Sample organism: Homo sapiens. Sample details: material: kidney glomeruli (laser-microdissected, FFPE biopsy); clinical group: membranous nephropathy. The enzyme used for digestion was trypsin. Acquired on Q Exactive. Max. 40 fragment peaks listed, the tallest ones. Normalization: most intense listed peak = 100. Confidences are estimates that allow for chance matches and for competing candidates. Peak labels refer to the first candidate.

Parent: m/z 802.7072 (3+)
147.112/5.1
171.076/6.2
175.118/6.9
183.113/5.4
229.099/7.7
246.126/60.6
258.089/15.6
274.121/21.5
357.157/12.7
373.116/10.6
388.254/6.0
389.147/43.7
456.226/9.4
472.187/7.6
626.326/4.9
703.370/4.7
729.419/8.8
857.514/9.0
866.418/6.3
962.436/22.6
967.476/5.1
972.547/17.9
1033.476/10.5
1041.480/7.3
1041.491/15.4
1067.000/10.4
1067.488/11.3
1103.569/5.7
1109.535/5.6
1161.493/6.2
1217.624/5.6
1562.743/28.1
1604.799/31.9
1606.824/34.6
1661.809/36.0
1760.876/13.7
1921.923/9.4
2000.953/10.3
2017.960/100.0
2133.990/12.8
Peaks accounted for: y17 2017.960, a2 246.126, b3 389.147, y14 1661.809, y13 1562.743, b2 274.121, y8 972.547, internal PC(cam) 258.089, y15 1760.876, internal PC(cam)V 357.157, internal DPC(cam) 373.116, y18²⁺ 1067.000, internal PC(cam)VV 456.226, y7 857.514, y6 729.419, internal DPC(cam)V 472.187, y3 388.254, y10 1217.624, y1 147.112
Candidate peptides:
1) C(cam)LDPC(cam)VVSEENMN(deam)KNNIQLK: almost certain, 98%
Mods: carbamidomethylation on C1, carbamidomethylation on C5 and deamidation on N13; Chemical formula: C98H164N28O36S3; Calculated monoisotopic mass: 2405.1025 Da; Intensity explained: 65%; Observed mass: 2405.100 Da